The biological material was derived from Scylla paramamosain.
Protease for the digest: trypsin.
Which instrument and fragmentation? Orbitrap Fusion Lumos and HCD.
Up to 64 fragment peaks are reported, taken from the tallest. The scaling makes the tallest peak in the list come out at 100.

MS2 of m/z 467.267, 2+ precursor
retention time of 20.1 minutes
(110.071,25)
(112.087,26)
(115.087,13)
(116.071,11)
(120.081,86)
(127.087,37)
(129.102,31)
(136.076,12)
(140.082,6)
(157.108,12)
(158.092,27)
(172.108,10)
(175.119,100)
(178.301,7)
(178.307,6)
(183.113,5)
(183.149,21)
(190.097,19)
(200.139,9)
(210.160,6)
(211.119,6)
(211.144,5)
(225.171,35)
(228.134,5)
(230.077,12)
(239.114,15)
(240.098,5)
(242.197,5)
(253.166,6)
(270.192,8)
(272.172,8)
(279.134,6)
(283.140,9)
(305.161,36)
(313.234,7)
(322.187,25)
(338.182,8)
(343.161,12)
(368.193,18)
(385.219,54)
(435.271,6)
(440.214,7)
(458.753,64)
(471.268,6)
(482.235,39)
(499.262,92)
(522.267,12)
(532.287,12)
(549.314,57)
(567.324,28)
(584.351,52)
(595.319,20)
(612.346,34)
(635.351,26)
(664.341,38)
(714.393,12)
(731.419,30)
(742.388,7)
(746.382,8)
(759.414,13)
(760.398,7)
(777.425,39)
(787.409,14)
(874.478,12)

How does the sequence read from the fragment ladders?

The neutral mass calculated from the precursor m/z 467.267 and charge 2+ is 932.519 Da.

y series from the C-terminal end, starting value H2O + H+ (19.018):
y1 175.119: +156.101 = R
y2 322.187: +147.068 = F
y3 435.271: +113.084 = L/I
y4 549.314: +114.043 = N
y5 664.341: +115.027 = D
y6 777.425: +113.084 = L/I
Beyond the last y ion, up to the whole peptide (MH+): 156.10 = R

b ladder, read from the N-terminal end, beginning with a proton (1.007):
b2 270.192: +269.185 = possibly L/I + R (order not shown)
b3 385.219: +115.027 = D
b4 499.262: +114.043 = N
b5 612.346: +113.084 = L/I
b6 759.414: +147.068 = F
Subtracting water and the last b ion from MH+: 156.10 = R

Sequence matched: RIDNIFR (theoretical mass 932.519 Da). The ladders do not distinguish L from I.

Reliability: very high
Peak identities: 112.087: Imm-R-NH3 | 120.081: Imm-F | 157.108: y1-H2O | 158.092: y1-NH3 | 175.119: y1 | 200.139: internal-NI-CO | 228.134: internal-NI | 230.077: internal-DN | 242.197: a2 | 253.166: b2-NH3 | 270.192: b2 | 305.161: y2-NH3 | 322.187: y2 | 343.161: internal-IDN | 368.193: b3-NH3 | 385.219: b3 | 435.271: y3 | 458.753: p-NH3^2+ | 471.268: a4 | 482.235: b4-NH3 | 499.262: b4 | 532.287: y4-NH3 | 549.314: y4 | 584.351: a5 | 595.319: b5-NH3 | 612.346: b5 | 664.341: y5 | 731.419: a6 | 742.388: b6-NH3 | 759.414: b6 | 760.398: y6-NH3 | 777.425: y6